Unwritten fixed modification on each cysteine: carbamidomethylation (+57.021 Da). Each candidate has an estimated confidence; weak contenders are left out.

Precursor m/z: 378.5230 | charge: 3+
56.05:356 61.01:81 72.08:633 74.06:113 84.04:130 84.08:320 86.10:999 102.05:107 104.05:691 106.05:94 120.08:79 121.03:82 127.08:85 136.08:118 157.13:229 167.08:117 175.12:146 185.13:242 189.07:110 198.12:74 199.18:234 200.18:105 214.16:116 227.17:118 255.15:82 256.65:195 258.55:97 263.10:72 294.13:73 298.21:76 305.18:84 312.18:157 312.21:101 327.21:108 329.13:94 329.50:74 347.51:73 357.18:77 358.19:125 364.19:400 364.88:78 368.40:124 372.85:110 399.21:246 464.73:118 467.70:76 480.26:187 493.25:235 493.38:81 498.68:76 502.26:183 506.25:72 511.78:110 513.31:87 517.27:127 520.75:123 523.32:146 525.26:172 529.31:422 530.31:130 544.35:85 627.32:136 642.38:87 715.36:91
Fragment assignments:
y1 +R 175.12
y2 +H 312.18
y3 +S 399.21
y4²⁺ +L 256.65
y5 +D 627.32
b2 +MG 189.07
y7-NH3²⁺ 464.73
y8-NH3²⁺ 493.25
prec-NH3³⁺ 372.85
immonium L/I 86.10
immonium M 104.05
immonium F 120.08
Rank 1: MGK(carb)FDLSHR (probable, 85%); or something unlisted (unlikely, 15%)
PTMs: carbamylation on K3
Calculated mass: 1132.5448 Da
Mass error: +2.1 ppm
Bonds covered: 6 of 8
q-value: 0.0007
Neutral mass: 1132.547 Da

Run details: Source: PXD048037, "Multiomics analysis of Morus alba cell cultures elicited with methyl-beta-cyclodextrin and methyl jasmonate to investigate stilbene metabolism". The sample was sourced from Morus alba. Sample details: material: suspension culture cells; extract: total protein, phenol extraction, tryptic digest. Proteolysis was carried out with trypsin. Which instrument and fragmentation? 6550 iFunnel Q-TOF LC/MS and CID.